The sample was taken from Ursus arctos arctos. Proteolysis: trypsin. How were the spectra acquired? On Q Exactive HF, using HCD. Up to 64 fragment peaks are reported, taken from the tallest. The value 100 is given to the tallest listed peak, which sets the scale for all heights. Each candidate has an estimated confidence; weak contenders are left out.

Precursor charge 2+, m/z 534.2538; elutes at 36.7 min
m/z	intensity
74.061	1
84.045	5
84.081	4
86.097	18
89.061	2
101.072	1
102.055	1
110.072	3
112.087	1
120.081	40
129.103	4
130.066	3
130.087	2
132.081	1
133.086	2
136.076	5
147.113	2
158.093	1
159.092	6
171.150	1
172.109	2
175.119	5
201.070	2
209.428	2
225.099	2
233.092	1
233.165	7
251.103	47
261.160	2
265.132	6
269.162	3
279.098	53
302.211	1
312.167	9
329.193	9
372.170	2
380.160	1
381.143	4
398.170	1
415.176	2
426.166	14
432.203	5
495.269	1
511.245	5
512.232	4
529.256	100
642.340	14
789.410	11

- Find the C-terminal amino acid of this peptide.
  R (arginine).

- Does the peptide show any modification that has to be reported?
  No.

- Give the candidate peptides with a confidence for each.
  DYFIPCPGR [near certain, 99%]

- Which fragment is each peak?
  86.097 is immonium L/I, 112.087 is immonium R-NH3, 120.081 is immonium F, 136.076 is immonium Y, 158.093 is y_1-NH3, 175.119 is y_1, 201.070 is PC internal, 233.165 is FI-CO internal, 251.103 is a_2, 261.160 is FI internal, 265.132 is y_5 2+, 279.098 is b_2, 312.167 is y_3-NH3, 329.193 is y_3, 398.170 is a_3, 415.176 is y_4-NH3, 426.166 is b_3, 432.203 is y_4, 512.232 is y_5-NH3, 529.256 is y_5, 642.340 is y_6, 789.410 is y_7

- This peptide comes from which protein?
  Hemopexin (HPX, A0A452SJY2, Ursus americanus), residues 228 to 236 (shared; other genes: 1).

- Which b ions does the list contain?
  b2 and b3.

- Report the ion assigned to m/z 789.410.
  The m/z 789.410 peak is y_7, meaning the last 7 residues (FIPCPGR), charge 1+.

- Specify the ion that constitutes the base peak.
  m/z 529.256, ion y_5, the last 5 residues (PCPGR), charge 1+.